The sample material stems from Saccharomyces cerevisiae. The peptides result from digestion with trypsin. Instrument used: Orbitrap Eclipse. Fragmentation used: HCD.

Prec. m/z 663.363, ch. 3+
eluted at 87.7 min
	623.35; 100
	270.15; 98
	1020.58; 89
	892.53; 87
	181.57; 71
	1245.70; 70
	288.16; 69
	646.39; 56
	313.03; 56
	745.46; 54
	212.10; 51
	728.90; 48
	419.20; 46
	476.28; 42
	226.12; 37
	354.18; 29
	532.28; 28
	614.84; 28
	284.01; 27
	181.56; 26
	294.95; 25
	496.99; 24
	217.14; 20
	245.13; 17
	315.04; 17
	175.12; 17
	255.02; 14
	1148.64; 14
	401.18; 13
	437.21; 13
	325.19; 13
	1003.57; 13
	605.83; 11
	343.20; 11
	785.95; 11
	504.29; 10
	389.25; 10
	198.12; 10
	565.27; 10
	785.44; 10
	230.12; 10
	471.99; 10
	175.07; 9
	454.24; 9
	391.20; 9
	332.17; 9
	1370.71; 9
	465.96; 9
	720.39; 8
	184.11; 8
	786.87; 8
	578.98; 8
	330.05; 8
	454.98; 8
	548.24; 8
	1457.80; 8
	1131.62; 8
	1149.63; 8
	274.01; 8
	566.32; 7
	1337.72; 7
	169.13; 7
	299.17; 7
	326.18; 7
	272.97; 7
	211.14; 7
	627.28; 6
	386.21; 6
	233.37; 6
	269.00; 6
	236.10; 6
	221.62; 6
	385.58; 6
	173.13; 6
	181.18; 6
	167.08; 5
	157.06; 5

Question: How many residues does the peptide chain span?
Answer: Length: 17 residues.

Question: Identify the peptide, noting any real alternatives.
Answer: SSLMIPNPQQFVK[Acetyl]STLR
Match confidence: near certain, 99%

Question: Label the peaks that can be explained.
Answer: 623.35 (y10++); 270.15 (b3-H2O); 1020.58 (y8); 892.53 (y7); 1245.70 (y10); 288.16 (b3); 646.39 (y5); 745.46 (y6); 212.10 (int. PN); 728.90 (y12++); 419.20 (b4); 476.28 (y4); 226.12 (int. PQ); 354.18 (int. PQQ); 532.28 (b5); 614.84 (y10-NH3++); 217.14 (int. LM-CO); 245.13 (int. LM); 175.12 (y1); 1148.64 (y9); 401.18 (b4-H2O); 437.21 (int. PNPQ); 325.19 (int. IPN); 1003.57 (y8-NH3); 785.95 (y13++ 13C); 504.29 (a5); 389.25 (y3); 198.12 (int. PQ-CO); 565.27 (int. PNPQQ); 785.44 (y13++); 175.07 (b2); 391.20 (a4); 332.17 (int. SLM); 720.39 (y12-NH3++); 184.11 (int. PN-CO); 1131.62 (y9-NH3); 211.14 (int. IP); 157.06 (b2-H2O)